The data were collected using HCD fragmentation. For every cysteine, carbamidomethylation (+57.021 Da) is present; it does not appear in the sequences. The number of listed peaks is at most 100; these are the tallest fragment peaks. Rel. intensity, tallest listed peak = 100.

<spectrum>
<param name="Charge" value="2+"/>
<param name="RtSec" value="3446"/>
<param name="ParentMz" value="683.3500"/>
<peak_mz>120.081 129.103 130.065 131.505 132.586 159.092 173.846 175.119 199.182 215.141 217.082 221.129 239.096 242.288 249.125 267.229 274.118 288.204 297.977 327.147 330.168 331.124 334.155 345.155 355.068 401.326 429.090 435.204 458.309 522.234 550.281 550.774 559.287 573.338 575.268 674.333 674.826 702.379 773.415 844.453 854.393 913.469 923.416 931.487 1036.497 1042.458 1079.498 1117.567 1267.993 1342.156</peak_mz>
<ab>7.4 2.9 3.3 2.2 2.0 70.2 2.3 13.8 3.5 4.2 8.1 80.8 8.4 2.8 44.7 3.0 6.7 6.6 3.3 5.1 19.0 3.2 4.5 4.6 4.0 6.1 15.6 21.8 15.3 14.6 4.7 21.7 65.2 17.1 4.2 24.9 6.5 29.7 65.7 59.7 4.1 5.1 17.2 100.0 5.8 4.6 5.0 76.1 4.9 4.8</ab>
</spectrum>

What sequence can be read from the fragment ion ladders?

A neutral mass of 1364.685 Da follows from the precursor at m/z 683.3500 with charge 2+.

For the y series, read from the C-terminus and start from water plus a proton (19.018):
y1 175.119: +156.101 = R
y2 288.204: +113.085 = L/I
y4 458.309: +170.105 = possibly A + V, or G + L/I (order not shown)
y5 573.338: +115.029 = D
y6 702.379: +129.041 = E
y7 773.415: +71.036 = A
y8 844.453: +71.038 = A
y9 931.487: +87.034 = S
y10 1117.567: +186.080 = W
The whole peptide (MH+) lies 248.13 above the last y ion, matching possibly F + T (order not shown)

From a start of one proton (1.007), the b ions read from the N-terminal end:
b2 249.125: +248.118 = possibly F + T (order not shown)
b3 435.204: +186.079 = W
b4 522.234: +87.030 = S

What the steps support is <gap 248.118>WSAAED<gap 170.105>LR; they leave the rest open. L is written for L/I.

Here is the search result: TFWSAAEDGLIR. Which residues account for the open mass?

248.118 = TF (calculated 248.116)
170.105 = GL (calculated 170.106)
Whole peptide: calculated 1364.672 Da, measured 1364.685.

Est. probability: 0.90
Identified fragments: 175.119 [y1], 288.204 [y2], 458.309 [y4], 573.338 [y5], 702.379 [y6], 773.415 [y7], 844.453 [y8], 931.487 [y9], 1117.567 [y10], 559.287 [y10++], 249.125 [b2], 435.204 [b3], 522.234 [b4], 913.469 [y9-H2O], 550.281 [y10-H2O++], 550.774 [y10-NH3++], 575.268 [b5-H2O], 221.129 [a2], 674.333 [parent-H2O++], 674.826 [parent-NH3++], 274.118 [int(WS)], 327.147 [int(WSA-H2O)], 334.155 [int(FW)], 345.155 [int(WSA)], 120.081 [F immonium], 159.092 [W immonium]